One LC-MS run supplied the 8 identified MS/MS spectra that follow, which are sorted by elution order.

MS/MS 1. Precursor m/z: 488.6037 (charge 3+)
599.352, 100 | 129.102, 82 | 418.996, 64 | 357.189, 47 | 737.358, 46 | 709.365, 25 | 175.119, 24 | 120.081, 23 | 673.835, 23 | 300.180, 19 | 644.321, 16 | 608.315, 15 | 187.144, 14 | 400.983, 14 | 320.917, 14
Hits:
  REAPPGEKPEVVR (90%)
Modifications: none
Elemental formula: C63H106N20O20
Order not shown by the fragments: R1-A3, P4-G6, P9-V12
Annotation: 175.12 -> y_1; 300.18 -> y_5^2; 357.19 -> b_3; 599.35 -> y_5; 608.32 -> b_6; 709.37 -> a_7; 737.36 -> b_7

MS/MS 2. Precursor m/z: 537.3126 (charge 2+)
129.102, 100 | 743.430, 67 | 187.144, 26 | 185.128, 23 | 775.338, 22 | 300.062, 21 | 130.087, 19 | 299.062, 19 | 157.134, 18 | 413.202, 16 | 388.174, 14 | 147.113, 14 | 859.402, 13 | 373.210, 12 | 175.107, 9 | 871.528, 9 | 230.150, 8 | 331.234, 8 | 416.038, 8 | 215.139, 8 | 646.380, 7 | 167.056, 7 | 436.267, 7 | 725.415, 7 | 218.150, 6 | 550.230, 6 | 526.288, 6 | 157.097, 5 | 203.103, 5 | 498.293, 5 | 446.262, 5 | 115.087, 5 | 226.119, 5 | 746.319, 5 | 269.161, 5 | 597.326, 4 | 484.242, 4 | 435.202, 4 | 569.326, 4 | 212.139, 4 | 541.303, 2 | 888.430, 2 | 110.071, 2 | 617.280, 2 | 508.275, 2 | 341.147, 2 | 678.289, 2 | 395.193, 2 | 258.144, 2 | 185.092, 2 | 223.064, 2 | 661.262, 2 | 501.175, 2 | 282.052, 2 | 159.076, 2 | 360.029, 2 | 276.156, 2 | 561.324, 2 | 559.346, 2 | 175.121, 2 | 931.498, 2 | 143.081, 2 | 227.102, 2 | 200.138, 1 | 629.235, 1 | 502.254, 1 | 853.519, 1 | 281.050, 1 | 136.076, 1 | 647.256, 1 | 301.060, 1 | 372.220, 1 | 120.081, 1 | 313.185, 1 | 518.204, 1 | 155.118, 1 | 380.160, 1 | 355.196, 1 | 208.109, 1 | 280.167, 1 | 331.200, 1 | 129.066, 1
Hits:
  TTKPSLDLAK (99%)
Modifications: none
Elemental formula: C47H84N12O16
Order not shown by the fragments: none
Annotation: 129.10 -> y_1-H2O; 130.09 -> y_1-NH3; 147.11 -> y_1; 175.11 -> a_2; 185.09 -> b_2-H2O; 200.14 -> y_2-H2O; 203.10 -> b_2; 218.15 -> y_2; 258.14 -> b_5^2; 313.19 -> b_3-H2O; 331.20 -> b_3; 331.23 -> y_3; 372.22 -> y_7^2; 413.20 -> int PSLD; 436.27 -> y_8^2; 446.26 -> y_4; 526.29 -> int PSLDL; 559.35 -> y_5; 597.33 -> int PSLDLA; 646.38 -> y_6; 725.42 -> y_7-H2O; 743.43 -> y_7; 853.52 -> y_8-H2O; 871.53 -> y_8

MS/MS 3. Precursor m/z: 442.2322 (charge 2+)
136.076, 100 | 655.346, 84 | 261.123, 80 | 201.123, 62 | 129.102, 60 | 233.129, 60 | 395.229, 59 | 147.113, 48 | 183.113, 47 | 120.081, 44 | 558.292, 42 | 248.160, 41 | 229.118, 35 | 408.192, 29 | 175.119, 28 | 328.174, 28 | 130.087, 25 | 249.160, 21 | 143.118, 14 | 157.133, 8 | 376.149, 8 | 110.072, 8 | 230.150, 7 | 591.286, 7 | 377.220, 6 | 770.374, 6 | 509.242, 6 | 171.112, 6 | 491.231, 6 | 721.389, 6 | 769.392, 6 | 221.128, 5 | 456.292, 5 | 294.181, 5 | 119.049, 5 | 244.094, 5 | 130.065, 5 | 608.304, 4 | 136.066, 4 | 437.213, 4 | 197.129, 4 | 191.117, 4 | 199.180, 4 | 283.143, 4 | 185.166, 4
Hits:
  IDPYFTK (99%)
Modifications: none
Elemental formula: C43H62N8O12
Order not shown by the fragments: none
Annotation: 120.08 -> imm. F; 129.10 -> y_1-H2O; 130.09 -> y_1-NH3; 136.08 -> imm. Y; 147.11 -> y_1; 201.12 -> a_2; 229.12 -> b_2; 230.15 -> y_2-H2O; 233.13 -> int PY-CO; 248.16 -> y_2; 261.12 -> int PY; 328.17 -> y_5^2; 376.15 -> int DPY; 377.22 -> y_3-H2O; 395.23 -> y_3; 408.19 -> int PYF; 509.24 -> int PYFT; 558.29 -> y_4; 655.35 -> y_5; 770.37 -> y_6

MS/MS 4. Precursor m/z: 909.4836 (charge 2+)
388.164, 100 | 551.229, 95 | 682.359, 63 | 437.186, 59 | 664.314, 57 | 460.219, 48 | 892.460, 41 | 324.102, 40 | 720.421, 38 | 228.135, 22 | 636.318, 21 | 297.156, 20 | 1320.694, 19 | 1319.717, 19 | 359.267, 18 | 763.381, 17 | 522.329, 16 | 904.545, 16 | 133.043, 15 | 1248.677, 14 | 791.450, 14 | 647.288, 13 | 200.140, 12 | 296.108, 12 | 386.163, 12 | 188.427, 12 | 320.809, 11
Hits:
  AAQDIANTELAPTHPIR (90%)
Modifications: none
Elemental formula: C78H128N24O26
Order not shown by the fragments: A1-D4, N7-E9, P12-R17
Annotation: 386.16 -> b_4; 720.42 -> y_6; 791.45 -> y_7; 904.55 -> y_8; 1248.68 -> y_11; 1319.72 -> y_12

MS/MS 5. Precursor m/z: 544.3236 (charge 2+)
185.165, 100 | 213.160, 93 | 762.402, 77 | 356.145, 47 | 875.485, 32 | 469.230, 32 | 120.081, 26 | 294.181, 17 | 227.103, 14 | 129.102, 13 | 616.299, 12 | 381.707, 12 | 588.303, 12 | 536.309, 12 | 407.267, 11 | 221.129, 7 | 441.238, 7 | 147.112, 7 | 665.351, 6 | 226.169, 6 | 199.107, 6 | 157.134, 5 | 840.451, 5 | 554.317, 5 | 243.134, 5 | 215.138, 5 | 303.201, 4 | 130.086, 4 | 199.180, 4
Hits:
  VLLPEELFK (99%)
Modifications: none
Elemental formula: C53H86N10O14
Order not shown by the fragments: V1-L2
Annotation: 120.08 -> imm. F; 129.10 -> y_1-H2O; 130.09 -> y_1-NH3; 147.11 -> y_1; 185.17 -> a_2; 199.11 -> int PE-CO; 213.16 -> b_2; 215.14 -> int EL-CO; 227.10 -> int PE; 243.13 -> int EL; 294.18 -> y_2; 356.15 -> int PEE; 381.71 -> y_6^2; 407.27 -> y_3; 469.23 -> int LPEE; 536.31 -> y_4; 616.30 -> int PEELF; 665.35 -> y_5; 762.40 -> y_6; 875.49 -> y_7

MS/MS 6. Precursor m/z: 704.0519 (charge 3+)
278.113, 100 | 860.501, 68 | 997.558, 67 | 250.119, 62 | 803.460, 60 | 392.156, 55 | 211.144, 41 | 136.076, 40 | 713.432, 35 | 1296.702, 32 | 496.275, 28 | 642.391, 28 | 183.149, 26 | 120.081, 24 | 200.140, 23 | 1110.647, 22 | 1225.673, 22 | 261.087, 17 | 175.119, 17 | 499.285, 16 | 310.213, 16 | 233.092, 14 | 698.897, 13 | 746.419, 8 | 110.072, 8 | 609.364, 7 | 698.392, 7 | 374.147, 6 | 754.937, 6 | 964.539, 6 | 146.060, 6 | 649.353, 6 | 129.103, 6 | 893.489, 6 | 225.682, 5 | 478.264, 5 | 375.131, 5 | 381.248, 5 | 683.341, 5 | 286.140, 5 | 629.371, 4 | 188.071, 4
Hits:
  NYNIPLVADIHFAPSVALR (99%)
Modifications: none
Elemental formula: C98H152N26O26
Order not shown by the fragments: N1-Y2, P14-L18
Annotation: 110.07 -> imm. H; 120.08 -> imm. F; 136.08 -> imm. Y; 175.12 -> y_1; 183.15 -> int IP-CO; 211.14 -> int IP; 250.12 -> a_2; 261.09 -> b_2-NH3; 278.11 -> b_2; 286.14 -> int VAD; 310.21 -> int PLV; 374.15 -> b_3-H2O; 375.13 -> b_3-NH3; 381.25 -> int PLVA; 392.16 -> b_3; 496.28 -> int PLVAD; 499.29 -> y_9^2; 609.36 -> int PLVADI; 642.39 -> y_6; 698.39 -> y_13^2; 713.43 -> y_7; 746.42 -> y_14-NH3^2; 754.94 -> y_14^2; 803.46 -> y_15^2; 860.50 -> y_8; 997.56 -> y_9; 1110.65 -> y_10; 1225.67 -> y_11; 1296.70 -> y_12

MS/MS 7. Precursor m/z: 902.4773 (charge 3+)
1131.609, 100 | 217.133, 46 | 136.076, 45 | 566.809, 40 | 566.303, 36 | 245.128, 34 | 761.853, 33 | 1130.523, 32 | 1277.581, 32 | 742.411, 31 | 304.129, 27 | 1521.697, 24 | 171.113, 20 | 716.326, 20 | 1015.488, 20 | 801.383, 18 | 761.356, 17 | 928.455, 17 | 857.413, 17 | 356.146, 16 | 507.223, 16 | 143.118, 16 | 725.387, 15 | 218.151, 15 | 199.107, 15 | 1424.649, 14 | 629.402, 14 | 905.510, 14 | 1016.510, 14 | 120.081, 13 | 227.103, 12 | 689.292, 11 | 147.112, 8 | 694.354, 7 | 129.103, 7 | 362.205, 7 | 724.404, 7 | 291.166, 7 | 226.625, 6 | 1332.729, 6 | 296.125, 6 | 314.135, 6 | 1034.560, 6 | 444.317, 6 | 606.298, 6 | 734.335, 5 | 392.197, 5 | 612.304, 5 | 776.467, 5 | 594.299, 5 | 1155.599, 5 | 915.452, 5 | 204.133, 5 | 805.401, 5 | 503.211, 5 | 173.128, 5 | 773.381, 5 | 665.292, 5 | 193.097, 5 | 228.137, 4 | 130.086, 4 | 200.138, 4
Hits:
  AGATTLNIPDTVGYTVPEEFGQLIAK (90%)
Modifications: none
Elemental formula: C122H193N29O40
Order not shown by the fragments: A1-I8, P9-V16, G21-Q22
Annotation: 120.08 -> imm. F; 129.10 -> y_1-H2O; 130.09 -> y_1-NH3; 136.08 -> imm. Y; 147.11 -> y_1; 200.14 -> y_2-H2O; 218.15 -> y_2; 296.13 -> int PDT-H2O; 314.14 -> int PDT; 356.15 -> int PEE; 444.32 -> y_4; 503.21 -> int PEEF; 566.30 -> y_10^2; 566.81 -> y_10^2 iso1; 612.30 -> b_7-NH3; 629.40 -> y_6; 724.40 -> b_8-H2O; 725.39 -> b_8-NH3; 742.41 -> b_8; 776.47 -> y_7; 905.51 -> y_8; 1034.56 -> y_9; 1131.61 -> y_10

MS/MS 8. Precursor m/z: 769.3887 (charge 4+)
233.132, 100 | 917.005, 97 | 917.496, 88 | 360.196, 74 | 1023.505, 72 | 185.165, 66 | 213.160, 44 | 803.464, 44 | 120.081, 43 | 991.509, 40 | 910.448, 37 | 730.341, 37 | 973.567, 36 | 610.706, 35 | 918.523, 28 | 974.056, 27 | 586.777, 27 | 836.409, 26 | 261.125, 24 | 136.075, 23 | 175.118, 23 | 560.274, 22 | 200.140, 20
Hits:
  M[+15.9949]ILDAIEQVGGIFLVTADHGNAEDM[+15.9949]VKR (90%)
Modifications: oxidation on M1 and oxidation on M25
Elemental formula: C132H216N36O44S2
Order not shown by the fragments: M1-I2, L3-A5, I6-V9, G10-F13, L14-D18, H19-K27
Annotation: 120.08 -> imm. F; 175.12 -> y_1; 233.13 -> a_2; 261.13 -> b_2; 560.27 -> b_5; 586.78 -> y_10^2; 836.41 -> y_15^2; 991.51 -> y_19-CH4SO^2; 1023.51 -> y_19^2

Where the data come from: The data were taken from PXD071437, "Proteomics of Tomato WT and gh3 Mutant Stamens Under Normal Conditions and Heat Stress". Derived from Solanum lycopersicum. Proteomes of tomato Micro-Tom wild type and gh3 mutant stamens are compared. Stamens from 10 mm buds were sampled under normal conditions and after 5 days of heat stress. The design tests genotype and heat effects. Experimental condition: strain: Micro-Tom; material: stamens from 10 mm floral buds. The protease used was trypsin. Acquired on Q Exactive.